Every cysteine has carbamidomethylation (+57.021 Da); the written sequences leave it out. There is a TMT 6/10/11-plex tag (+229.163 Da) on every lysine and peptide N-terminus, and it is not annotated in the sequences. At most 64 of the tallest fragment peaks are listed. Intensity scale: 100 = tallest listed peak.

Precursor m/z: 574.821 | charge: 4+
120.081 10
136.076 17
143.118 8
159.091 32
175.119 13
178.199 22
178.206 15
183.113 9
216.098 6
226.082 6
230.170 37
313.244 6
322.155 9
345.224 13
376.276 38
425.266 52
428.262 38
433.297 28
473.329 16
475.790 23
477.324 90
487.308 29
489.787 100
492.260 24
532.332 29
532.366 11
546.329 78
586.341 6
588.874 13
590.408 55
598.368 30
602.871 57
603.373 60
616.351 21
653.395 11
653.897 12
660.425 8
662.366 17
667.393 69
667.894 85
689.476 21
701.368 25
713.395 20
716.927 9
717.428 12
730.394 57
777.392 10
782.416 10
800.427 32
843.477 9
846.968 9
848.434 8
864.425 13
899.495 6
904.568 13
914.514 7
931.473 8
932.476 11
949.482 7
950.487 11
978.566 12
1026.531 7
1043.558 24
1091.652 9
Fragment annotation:
m/z 489.787: b4^2
m/z 667.894: b7^2 M+1
m/z 546.329: b5^2
m/z 667.393: b7^2
m/z 603.373: b6^2 M+1
m/z 602.871: b6^2
m/z 425.266: b3^2
m/z 428.262: y4-CH4SO
m/z 230.170: cleaved tag
m/z 800.427: y8-CH4SO
m/z 598.368: y6-CH4SO
m/z 492.260: y4
m/z 713.395: y7-CH4SO
m/z 662.366: y6
m/z 864.425: y8
m/z 345.224: y3
m/z 175.119: y1
m/z 717.428: b8^2 M+1
m/z 978.566: b4
m/z 777.392: y7
m/z 120.081: immonium F
m/z 1091.652: b5
m/z 716.927: b8^2
m/z 899.495: y9-CH4SO
Proposed sequence: KFDEILEVSDGIM(+15.99)VAR (99%)
Mods: oxidation on M13 | Cleavages seen: 11 of 15 | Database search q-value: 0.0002 | Protein match: Pyruvate kinase (Pklr, G3X925) | Protein's organism: Mus musculus | Measured neutral mass: 2295.255 Da | Stretches of unproven order: K1-D3, G11-I12, V14-A15
Probable co-eluting peptide: EVGADFTIQVGK, charge 3, m/z 574.67; its peaks: y1 376.276, y2 433.297, y3 532.366, b4 586.341, y4 660.425, b5 701.368, b6 848.434, b7 949.482

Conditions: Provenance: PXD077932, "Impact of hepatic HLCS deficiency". The material is from Mus musculus. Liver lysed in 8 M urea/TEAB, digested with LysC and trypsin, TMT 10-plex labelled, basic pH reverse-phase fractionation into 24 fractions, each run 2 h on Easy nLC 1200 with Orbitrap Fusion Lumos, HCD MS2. The protease here was trypsin. Spectra from Orbitrap Fusion Lumos, fragmentation method HCD.